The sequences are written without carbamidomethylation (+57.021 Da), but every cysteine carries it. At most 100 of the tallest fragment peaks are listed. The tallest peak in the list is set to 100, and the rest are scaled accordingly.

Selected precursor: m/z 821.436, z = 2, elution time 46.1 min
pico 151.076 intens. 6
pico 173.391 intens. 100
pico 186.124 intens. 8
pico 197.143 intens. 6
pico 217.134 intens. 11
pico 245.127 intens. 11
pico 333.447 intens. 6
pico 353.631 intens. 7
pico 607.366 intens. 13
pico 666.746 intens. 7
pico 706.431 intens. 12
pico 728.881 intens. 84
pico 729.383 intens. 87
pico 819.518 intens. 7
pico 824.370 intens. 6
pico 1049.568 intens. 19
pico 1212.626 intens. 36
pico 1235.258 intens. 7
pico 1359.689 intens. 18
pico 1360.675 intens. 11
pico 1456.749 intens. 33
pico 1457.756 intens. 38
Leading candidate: GKPFYDDLVAFLTR - 99%
Formula: C78H116N18O21 | Calculated mass: 1640.8562 Da | Cleavages seen: 7 of 13 | Source protein: Nucleoside diphosphate kinase (ndk, A0A0D8FYY3) | Position in protein: 54-67 | Protein's organism: Ferrimicrobium acidiphilum | Measured neutral mass: 1640.857 Da | Order not fixed by the main ion series: G1-K2, A10-R14
Explained peaks:
m/z 729.38: y12^2+ 13C
m/z 728.88: y12^2+
m/z 1457.76: y12 13C
m/z 1212.63: y10
m/z 1456.75: y12
m/z 1049.57: y9
m/z 1359.69: y11
m/z 607.37: y5
m/z 706.43: y6
m/z 217.13: internal-PF-CO
m/z 245.13: internal-PF
m/z 186.12: b2
m/z 819.52: y7

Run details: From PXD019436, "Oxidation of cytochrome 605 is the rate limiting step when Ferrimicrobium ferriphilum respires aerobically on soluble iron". The sample was sourced from Ferrimicrobium acidiphilum DSM 19497. Conditions of this sample: run type: fraction series; strain: DSM 19497; material: cells; fraction: basic reverse phase fraction 05. The sample was digested using trypsin. Precursors were fragmented using HCD; instrument: Orbitrap Fusion.